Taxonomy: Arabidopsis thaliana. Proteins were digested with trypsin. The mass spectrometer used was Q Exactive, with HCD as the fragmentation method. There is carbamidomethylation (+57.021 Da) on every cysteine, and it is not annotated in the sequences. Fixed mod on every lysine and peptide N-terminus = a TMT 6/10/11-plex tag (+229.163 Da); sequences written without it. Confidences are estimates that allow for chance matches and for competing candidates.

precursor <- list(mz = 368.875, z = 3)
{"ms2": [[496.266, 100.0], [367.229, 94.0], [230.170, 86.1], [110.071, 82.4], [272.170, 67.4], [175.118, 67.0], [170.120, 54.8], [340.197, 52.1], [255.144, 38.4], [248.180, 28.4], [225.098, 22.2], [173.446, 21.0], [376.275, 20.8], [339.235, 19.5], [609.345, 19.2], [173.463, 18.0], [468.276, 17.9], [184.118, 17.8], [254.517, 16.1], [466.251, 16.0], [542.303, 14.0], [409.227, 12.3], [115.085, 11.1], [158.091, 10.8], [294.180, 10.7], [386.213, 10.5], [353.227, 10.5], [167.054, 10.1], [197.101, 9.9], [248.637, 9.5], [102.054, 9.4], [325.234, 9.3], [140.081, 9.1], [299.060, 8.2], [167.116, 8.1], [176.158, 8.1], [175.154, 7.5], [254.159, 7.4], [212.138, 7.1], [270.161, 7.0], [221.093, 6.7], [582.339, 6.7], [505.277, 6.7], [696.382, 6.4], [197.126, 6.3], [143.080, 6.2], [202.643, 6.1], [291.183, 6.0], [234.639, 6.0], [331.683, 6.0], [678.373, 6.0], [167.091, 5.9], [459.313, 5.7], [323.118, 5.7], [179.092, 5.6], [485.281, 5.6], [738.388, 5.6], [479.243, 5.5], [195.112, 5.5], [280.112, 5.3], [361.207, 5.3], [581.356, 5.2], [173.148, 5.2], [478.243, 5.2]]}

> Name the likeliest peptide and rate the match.
HEISHPR
Chance of being right: 99%
Runners-up: none in contention

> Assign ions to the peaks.
175.118 [y1] | 272.170 [y2] | 409.227 [y3] | 738.388 [y6] | 367.229 [b1] | 184.118 [b1 2+] | 496.266 [b2] | 248.637 [b2 2+] | 609.345 [b3] | 696.382 [b4] | 158.091 [y1-NH3] | 254.159 [y2-H2O] | 255.144 [y2-NH3] | 478.243 [y4-H2O] | 479.243 [y4-NH3] | 678.373 [b4-H2O] | 339.235 [a1] | 468.276 [a2] | 581.356 [a3] | 197.101 [internal SH-CO] | 225.098 [internal SH] | 102.054 [imm E] | 110.071 [imm H] | 230.170 [cleaved tag]

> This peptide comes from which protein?
Mitochondrial glycoprotein family protein (At2g41600, A0A1P8AZU6), residues 53 to 59.